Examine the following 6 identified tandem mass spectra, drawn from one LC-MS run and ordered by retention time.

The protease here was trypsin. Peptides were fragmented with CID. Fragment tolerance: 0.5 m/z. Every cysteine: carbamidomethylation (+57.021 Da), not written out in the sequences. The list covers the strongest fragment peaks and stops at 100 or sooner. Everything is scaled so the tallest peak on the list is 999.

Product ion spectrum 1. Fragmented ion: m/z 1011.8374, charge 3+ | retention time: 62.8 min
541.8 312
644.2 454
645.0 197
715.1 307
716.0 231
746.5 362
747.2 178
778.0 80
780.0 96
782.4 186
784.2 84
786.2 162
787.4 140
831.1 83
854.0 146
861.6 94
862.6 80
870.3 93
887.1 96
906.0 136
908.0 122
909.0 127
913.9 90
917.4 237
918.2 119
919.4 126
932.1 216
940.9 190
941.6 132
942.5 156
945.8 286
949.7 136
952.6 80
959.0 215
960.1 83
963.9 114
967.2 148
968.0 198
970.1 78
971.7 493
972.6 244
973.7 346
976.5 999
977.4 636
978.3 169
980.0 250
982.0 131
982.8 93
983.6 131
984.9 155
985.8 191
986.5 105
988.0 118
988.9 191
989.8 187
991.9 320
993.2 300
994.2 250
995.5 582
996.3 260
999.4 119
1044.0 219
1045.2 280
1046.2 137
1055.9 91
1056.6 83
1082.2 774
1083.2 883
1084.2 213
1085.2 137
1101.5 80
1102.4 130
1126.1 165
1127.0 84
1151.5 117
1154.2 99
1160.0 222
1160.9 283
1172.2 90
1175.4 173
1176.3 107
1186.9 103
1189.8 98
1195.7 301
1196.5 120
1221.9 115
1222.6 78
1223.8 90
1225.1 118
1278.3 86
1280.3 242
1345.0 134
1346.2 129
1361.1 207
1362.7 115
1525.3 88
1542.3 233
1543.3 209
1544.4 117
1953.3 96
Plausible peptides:
#1 NVEDLIM[Oxidation]NVGAGGGGAAPVAAAPAGAAAPAAEEK, highly likely, 90%
Annotated peaks:
541.8	y12^2
644.2	y6
645.0	y6 isotope
715.1	y7
746.5	y17^2
786.2	y8
831.1	b7
940.9	b21^2
976.5	b22^2
995.5	y25^2
1045.2	y26^2
1082.2	y12
1102.4	y27^2
1160.0	b27^2
1172.2	b11
1175.4	y28^2
1195.7	b28^2
1346.2	y31^2

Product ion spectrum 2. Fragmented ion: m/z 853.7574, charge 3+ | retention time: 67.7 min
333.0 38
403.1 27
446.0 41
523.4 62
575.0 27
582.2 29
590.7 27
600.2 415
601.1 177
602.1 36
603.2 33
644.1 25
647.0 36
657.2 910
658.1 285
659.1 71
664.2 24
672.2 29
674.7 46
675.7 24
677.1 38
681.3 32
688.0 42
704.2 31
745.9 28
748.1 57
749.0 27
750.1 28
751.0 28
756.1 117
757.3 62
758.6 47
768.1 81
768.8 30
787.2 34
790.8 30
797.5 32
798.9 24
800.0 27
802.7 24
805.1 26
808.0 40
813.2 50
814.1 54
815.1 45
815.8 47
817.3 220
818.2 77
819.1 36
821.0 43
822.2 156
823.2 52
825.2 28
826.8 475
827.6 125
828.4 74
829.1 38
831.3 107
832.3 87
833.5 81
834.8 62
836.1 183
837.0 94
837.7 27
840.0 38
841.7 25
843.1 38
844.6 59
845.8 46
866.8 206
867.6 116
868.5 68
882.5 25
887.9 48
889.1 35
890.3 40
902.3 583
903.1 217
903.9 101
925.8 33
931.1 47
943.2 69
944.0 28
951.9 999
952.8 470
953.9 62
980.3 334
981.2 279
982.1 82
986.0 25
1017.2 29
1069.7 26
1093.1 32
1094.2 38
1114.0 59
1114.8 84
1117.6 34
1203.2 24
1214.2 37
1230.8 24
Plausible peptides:
#1 APSM[Oxidation]PFTPGM[Oxidation]EAVGEVVAVGPGLTGR, highly likely, 85%
Annotated peaks:
333.0	y3
403.1	b4
600.2	y6
601.1	y6 isotope
657.2	y7
658.1	y7 isotope
756.1	y8 or y16^2
768.1	b15^2
817.3	b16^2 or a8
866.8	b17^2
902.3	b9 or b18^2
951.9	b19^2
980.3	b20^2

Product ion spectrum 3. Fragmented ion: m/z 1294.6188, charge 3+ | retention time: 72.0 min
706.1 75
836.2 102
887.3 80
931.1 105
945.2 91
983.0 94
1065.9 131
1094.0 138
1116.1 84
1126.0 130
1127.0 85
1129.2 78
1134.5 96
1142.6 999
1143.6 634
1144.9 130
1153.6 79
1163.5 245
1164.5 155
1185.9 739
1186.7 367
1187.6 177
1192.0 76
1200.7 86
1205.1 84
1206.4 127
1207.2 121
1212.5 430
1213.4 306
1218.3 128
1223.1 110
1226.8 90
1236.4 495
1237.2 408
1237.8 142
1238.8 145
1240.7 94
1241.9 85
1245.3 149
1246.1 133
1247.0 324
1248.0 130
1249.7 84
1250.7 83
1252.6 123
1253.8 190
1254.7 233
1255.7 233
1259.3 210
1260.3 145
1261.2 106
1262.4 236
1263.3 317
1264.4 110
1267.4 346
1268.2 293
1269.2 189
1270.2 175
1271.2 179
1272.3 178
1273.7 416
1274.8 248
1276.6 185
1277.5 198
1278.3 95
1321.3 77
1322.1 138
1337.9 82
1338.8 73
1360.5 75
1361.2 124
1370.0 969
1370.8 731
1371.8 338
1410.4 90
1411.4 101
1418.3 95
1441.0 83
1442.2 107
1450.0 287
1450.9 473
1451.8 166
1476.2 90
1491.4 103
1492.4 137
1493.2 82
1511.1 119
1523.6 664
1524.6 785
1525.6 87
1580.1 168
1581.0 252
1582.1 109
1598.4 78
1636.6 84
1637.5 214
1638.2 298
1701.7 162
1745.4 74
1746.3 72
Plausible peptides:
#1 FVFSGANIM[Oxidation]CPGLTSPGGALDEEVEAERPVAIM[Oxidation]AEGK, highly likely, 90%
Annotated peaks:
1065.9	y20^2
1094.0	y21^2
1142.6	y22^2
1185.9	y23^2
1236.4	y24^2
1240.7	b11
1241.9	b11 isotope
1370.0	y27^2
1476.2	b28^2
1523.6	y29^2
1524.6	b29^2
1637.5	y31^2
1701.7	y33^2

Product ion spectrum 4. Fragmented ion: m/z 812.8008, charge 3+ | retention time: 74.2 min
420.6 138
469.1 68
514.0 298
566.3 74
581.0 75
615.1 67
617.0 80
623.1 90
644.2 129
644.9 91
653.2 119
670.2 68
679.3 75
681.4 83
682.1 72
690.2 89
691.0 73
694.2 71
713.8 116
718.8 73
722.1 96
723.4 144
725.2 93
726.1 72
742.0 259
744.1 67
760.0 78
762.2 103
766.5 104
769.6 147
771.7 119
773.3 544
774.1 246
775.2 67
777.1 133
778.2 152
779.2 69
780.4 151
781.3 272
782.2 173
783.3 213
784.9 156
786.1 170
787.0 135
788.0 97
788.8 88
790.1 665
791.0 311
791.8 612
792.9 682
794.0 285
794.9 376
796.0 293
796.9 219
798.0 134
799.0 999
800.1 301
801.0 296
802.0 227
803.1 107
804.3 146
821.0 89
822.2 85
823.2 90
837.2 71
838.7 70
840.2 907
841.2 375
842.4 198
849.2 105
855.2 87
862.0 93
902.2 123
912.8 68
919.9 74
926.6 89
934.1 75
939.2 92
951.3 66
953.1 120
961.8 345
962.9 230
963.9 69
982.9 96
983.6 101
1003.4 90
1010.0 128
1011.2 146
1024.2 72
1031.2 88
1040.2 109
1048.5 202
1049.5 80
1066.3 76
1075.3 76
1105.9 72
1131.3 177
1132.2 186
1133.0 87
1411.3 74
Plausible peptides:
#1 KLNLPILPTTTIGSFPQTPELR, almost certain, 99%
Annotated peaks:
469.1	b4
514.0	y4
615.1	y5
623.1	y11^2
653.2	b12^2
679.3	b6
725.2	b14^2 or y6-H2O
799.0	b15^2
823.2	y15^2 or y7-NH3
840.2	y7
841.2	y7 isotope
961.8	b18^2
1131.3	y10

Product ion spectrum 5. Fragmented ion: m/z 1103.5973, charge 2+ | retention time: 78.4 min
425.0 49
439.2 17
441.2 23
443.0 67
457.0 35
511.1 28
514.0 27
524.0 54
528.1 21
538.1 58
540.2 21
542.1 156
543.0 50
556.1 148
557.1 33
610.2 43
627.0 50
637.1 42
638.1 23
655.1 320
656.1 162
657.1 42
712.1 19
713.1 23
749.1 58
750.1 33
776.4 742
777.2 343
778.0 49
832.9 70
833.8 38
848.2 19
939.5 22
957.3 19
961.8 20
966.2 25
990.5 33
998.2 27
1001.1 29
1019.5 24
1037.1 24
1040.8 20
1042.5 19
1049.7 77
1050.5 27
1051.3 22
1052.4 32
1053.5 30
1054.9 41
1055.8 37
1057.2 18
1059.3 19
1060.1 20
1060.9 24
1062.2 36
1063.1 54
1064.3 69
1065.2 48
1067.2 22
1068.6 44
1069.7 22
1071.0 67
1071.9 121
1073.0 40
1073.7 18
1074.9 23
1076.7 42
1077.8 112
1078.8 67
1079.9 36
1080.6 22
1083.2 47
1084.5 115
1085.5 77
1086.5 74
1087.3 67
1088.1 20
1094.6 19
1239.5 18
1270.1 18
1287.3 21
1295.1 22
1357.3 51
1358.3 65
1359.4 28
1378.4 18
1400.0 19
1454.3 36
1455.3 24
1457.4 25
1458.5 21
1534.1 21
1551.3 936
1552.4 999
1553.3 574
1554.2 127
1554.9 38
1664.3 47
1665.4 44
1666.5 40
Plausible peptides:
#1 EVVDVIPPGPELLVSEGESIK, almost certain, 98%
Annotated peaks:
425.0	b4-H2O
443.0	b4
524.0	b5-H2O
542.1	b5
543.0	b5 isotope
637.1	b6-H2O
638.1	b6-H2O isotope
655.1	b6
656.1	b6 isotope
749.1	y7
750.1	y7 isotope
776.4	y15^2
848.2	y8

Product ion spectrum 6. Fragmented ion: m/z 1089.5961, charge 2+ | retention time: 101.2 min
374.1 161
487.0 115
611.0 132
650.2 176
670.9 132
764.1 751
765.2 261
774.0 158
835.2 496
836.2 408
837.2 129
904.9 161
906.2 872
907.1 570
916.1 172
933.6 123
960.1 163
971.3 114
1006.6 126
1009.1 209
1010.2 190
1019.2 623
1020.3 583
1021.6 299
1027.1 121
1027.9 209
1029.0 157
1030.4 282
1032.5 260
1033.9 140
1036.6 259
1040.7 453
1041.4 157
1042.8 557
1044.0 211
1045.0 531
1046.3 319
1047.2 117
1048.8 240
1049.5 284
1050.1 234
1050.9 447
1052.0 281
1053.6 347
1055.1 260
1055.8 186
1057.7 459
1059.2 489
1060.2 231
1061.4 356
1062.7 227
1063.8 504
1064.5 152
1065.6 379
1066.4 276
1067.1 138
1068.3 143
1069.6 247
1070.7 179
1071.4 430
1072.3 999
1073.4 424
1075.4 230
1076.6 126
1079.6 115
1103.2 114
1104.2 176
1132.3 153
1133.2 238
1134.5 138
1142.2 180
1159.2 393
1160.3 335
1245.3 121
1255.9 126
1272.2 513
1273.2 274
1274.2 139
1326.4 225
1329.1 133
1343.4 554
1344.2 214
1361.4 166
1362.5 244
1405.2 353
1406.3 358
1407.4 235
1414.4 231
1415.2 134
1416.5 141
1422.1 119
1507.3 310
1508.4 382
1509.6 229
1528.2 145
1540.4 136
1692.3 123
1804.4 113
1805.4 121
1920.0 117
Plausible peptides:
#1 VDQNTLFDLILAANYLNIK, almost certain, 99%
Annotated peaks:
374.1	y3
487.0	y4
650.2	y5
670.9	b6
764.1	y6
765.2	y6 isotope
835.2	y7
906.2	y8
907.1	y8 isotope
916.1	b8-NH3
1019.2	y9
1046.3	b9
1047.2	b9 isotope
1132.3	y10
1159.2	b10
1160.3	b10 isotope
1326.4	b12-NH3
1343.4	b12
1344.2	b12 isotope
1414.4	b13
1415.2	b13 isotope